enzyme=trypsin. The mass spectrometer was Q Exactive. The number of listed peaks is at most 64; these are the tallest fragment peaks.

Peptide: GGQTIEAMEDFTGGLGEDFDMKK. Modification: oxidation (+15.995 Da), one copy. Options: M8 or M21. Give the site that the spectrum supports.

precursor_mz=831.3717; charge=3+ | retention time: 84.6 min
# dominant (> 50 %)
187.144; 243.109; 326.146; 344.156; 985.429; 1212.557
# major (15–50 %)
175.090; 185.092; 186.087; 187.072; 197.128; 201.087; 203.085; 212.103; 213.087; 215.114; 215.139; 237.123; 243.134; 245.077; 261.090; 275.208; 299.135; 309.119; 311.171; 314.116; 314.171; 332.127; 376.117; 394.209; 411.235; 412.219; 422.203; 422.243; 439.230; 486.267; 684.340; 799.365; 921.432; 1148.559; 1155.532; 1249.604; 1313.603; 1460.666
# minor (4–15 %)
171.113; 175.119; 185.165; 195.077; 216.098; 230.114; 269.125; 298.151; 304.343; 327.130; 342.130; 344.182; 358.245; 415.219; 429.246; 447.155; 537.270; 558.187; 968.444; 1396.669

The site that agrees with y3 at 422.243, y8 at 985.429 and y11 at 1212.557 is M21 and not M8. The modification is placed on M21, which gives GGQTIEAMEDFTGGLGEDFDM[Oxidation]KK.

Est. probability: 0.99
Peak labels: 326.146 [b4-H2O] | 985.429 [y8] | 1212.557 [y11] | 243.109 [b3] | 344.156 [b4] | 187.144 [int(TI-CO)] | 422.243 [y3] | 201.087 [int(EA)] | 439.230 [b5-H2O] | 212.103 [int(QT-H2O)] | 1313.603 [y12] | 215.139 [int(TI)] | 684.340 [y5] | 376.117 [int(MED)] | 921.432 [y8-CH4SO] | 1148.559 [y11-CH4SO] | 314.116 [int(EAM-H2O)] | 1155.532 [y10] | 1249.604 [y12-CH4SO] | 243.134 [int(IE)] | 186.087 [int(GQ)] | 799.365 [y6] | 332.127 [int(EAM)] | 314.171 [int(IEA)] | 1460.666 [y13] | 203.085 [int(AM)] | 261.090 [int(ME)] | 275.208 [y2] | 187.072 [int(GE)] | 245.077 [int(ED)] | 175.090 [int(AM-CO)] | 197.128 [int(TI-H2O)] | 215.114 [a3] | 447.155 [int(AMED)] | 537.270 [y4] | 358.245 [y3-CH4SO] | 344.182 [int(TIE)] | 327.130 [b4-NH3] | 230.114 [int(QT)] | 171.113 [int(GL)] | 415.219 [int(TIEA)] | 1396.669 [y13-CH4SO] | 216.098 [int(TGG)]